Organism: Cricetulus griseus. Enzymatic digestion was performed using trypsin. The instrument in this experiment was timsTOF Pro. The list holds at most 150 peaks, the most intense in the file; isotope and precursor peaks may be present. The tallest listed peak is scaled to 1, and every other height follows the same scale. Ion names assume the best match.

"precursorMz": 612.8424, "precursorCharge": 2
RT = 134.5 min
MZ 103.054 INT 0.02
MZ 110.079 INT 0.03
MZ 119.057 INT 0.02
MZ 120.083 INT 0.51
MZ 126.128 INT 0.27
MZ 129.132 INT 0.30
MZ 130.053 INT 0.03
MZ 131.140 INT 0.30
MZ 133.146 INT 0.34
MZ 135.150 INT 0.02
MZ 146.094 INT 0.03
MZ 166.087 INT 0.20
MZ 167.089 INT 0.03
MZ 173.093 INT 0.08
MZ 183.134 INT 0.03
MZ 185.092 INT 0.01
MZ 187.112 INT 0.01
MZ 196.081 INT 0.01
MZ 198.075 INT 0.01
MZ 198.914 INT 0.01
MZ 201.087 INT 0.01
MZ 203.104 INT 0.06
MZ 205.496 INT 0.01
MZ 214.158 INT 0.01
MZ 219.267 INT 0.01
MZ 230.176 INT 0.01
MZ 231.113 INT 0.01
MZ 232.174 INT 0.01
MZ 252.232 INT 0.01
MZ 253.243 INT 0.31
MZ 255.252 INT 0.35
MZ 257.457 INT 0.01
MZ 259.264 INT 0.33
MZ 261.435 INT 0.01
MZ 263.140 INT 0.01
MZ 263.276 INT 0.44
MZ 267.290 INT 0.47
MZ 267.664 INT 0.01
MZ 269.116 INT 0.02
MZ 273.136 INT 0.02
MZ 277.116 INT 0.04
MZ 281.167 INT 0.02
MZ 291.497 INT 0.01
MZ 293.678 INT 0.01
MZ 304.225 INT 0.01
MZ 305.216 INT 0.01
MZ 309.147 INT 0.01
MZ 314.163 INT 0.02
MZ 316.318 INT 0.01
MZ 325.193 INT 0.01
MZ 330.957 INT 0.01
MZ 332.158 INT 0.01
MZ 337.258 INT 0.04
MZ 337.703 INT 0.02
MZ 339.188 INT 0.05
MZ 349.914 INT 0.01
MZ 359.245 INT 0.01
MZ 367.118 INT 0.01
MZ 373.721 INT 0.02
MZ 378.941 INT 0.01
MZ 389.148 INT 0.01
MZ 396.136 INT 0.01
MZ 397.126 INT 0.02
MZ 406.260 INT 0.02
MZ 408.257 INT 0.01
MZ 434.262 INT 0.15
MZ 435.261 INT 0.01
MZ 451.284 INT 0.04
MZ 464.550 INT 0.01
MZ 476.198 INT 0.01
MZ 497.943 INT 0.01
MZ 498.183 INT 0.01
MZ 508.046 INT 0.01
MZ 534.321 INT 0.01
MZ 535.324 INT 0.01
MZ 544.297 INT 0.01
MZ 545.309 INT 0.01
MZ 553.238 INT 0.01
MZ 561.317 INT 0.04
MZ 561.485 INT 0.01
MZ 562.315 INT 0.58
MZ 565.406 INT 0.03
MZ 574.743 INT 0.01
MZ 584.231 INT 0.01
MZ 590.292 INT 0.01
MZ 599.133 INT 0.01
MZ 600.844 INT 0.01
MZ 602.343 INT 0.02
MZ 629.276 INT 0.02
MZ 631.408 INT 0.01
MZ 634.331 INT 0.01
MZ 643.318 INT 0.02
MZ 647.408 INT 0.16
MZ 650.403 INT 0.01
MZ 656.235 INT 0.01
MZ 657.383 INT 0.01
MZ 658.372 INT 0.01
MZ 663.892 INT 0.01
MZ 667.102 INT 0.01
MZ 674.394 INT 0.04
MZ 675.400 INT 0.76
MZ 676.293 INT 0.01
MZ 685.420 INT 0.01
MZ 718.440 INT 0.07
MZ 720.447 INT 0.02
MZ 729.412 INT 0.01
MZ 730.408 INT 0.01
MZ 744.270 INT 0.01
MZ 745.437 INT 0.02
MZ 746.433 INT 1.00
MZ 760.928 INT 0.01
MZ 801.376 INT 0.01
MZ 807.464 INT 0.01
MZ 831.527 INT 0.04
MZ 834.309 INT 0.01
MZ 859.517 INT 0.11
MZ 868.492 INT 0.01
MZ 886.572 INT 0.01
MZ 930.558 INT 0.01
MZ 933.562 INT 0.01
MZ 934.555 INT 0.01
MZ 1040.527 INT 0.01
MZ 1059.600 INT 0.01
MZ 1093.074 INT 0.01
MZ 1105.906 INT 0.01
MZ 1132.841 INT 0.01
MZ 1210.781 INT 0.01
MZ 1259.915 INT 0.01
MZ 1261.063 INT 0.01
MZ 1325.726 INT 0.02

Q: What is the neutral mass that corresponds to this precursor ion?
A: The expression (m/z − 1.00728) × 2 evaluates to 1223.670 Da.

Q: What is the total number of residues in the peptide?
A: Number of residues: 8.

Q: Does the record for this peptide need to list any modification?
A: Yes, it bears a TMTpro tag on the N-terminus.

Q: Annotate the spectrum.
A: 166.09 y1, 434.26 b1, 562.32 b2, 675.40 b3, 746.43 b4, 859.52 b5, 930.56 b6, 1059.60 b7, 277.12 y2-18, 544.30 b2-18, 657.38 b3-18, 658.37 b3-17, 729.41 b4-17, 406.26 a1, 534.32 a2, 647.41 a3, 718.44 a4, 831.53 a5, 173.09 internal AE-28, 201.09 internal AE, 120.08 imm. F, 305.22 whole tag, 126.13 tag reporter, 129.13 tag reporter, 131.14 tag reporter, 133.15 tag reporter, 135.15 tag reporter, 167.09 y1 iso1, 435.26 b1 iso1, 535.32 a2 iso1

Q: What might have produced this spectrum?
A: (tmtpro)-EQLAIAEF - 95%

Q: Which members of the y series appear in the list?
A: y1.

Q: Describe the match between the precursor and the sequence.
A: Theoretical m/z = 612.8434, thus error = -1.6 ppm.

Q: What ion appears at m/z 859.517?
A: m/z 859.517 corresponds to b5, i.e. the first 5 residues (EQLAI), charge 1+.